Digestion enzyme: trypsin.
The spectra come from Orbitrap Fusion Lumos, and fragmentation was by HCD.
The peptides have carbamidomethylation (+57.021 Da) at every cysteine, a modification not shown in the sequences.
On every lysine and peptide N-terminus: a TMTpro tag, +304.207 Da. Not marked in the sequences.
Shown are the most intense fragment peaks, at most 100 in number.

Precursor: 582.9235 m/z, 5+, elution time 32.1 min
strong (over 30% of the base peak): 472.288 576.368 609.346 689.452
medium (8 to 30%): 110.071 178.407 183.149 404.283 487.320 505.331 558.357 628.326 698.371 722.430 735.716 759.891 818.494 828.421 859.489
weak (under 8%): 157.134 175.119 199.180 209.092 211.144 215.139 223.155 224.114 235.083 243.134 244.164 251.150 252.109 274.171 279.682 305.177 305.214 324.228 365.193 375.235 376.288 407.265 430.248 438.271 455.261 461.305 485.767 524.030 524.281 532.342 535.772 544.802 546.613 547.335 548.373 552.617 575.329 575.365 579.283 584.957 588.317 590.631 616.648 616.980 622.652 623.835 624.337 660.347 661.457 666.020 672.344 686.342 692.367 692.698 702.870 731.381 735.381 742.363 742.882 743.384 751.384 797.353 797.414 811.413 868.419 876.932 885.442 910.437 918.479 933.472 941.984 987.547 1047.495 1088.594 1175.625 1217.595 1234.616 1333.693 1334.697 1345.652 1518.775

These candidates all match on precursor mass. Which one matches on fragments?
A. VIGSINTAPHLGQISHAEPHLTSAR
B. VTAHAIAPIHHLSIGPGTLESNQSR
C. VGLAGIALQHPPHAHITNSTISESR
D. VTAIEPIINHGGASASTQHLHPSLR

VTAIEPIINHGGASASTQHLHPSLR, candidate D.

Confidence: 99%
Interpreted peaks:
- y1, 175.12
- y3, 375.24
- y4, 472.29
- y5, 609.35
- y5^2, 305.18
- y6, 722.43
- y7, 859.49
- y7^2, 430.25
- y8, 987.55
- y9, 1088.59
- y9^2, 544.80
- y10, 1175.63
- y10^2, 588.32
- y11^2, 623.84
- y12, 1333.69
- y13^2, 702.87
- y14^2, 731.38
- y15, 1518.78
- y15^2, 759.89
- y16^2, 828.42
- y16^3, 552.62
- y17^2, 885.44
- y17^3, 590.63
- y18^2, 941.98
- y18^3, 628.33
- y19^3, 666.02
- y20^3, 698.37
- b1, 404.28
- b2, 505.33
- b3, 576.37
- b4, 689.45
- b5, 818.49
- y4-17, 455.26
- y8-17^2, 485.77
- y15-17^2, 751.38
- y17-17^2, 876.93
- y18-17^2, 933.47
- b2-18, 487.32
- b3-18, 558.36
- a1, 376.29
- a3, 548.37
- a4, 661.46
- PI-28 internal, 183.15
- PI internal, 211.14
- IE-28 internal, 215.14
- HL-28 internal, 223.16
- NH-28 internal, 224.11
- IE internal, 243.13
- HL internal, 251.15
- NH internal, 252.11
- PII internal, 324.23
- INH internal, 365.19
- PIIN internal, 438.27
- PIINH internal, 575.33
- imm H, 110.07
- cleaved tag, 305.21
- y11^2 isotope, 624.34
- y12 isotope, 1334.70